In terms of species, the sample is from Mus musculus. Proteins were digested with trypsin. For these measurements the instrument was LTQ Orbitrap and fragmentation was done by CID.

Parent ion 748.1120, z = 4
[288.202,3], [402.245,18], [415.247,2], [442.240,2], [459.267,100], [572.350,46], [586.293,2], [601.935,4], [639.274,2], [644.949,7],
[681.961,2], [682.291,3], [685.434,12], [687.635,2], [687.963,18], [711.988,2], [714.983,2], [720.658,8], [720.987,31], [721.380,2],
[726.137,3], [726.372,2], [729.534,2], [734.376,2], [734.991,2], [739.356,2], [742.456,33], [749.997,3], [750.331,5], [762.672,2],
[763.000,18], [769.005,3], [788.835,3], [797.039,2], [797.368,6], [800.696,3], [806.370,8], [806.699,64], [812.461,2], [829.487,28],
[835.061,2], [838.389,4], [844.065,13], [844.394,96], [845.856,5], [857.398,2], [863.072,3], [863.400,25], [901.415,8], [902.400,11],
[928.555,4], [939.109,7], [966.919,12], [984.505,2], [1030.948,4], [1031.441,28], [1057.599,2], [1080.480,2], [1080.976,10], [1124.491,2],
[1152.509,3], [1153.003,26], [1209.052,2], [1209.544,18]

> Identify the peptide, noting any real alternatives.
{"RVTNDARENEM(ox)DENLEQ(deam)VSGIIGNLR": "99%"}

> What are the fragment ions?
288.202 y2, 402.245 y3, 415.247 y8^2+, 442.240 y4-NH3, 459.267 y4, 572.350 y5, 586.293 b5, 601.935 b15^3+, 644.949 b16^3+, 685.434 y6, 687.963 b17^3+, 720.987 b18^3+, 742.456 y7, 749.997 b19^3+, 750.331 b19^3+ isotope, 769.005 b20^3+, 788.835 b13^2+, 806.699 b21^3+, 812.461 y8-NH3, 829.487 y8, 844.394 b22^3+, 845.856 b14^2+, 863.400 b23^3+, 901.415 b24^3+, 902.400 b15^2+, 928.555 y9, 939.109 b25^3+, 966.919 b16^2+, 1031.441 b17^2+, 1057.599 y10, 1080.480 y19-NH3^2+, 1080.976 b18^2+, 1124.491 b19^2+, 1153.003 b20^2+, 1209.544 b21^2+

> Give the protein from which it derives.
Synaptosomal-associated protein 25 (Snap25, P60879), residues 136 to 161.

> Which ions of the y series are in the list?
y2, y3, y4, y5, y6, y7, y8, y9 and y10.

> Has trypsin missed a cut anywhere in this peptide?
2 in total, after R1 and R7.

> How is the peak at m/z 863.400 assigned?
m/z 863.400 = b23^3+; the first 23 residues (RVTNDARENEMDENLEQVSGIIG), charge 3+.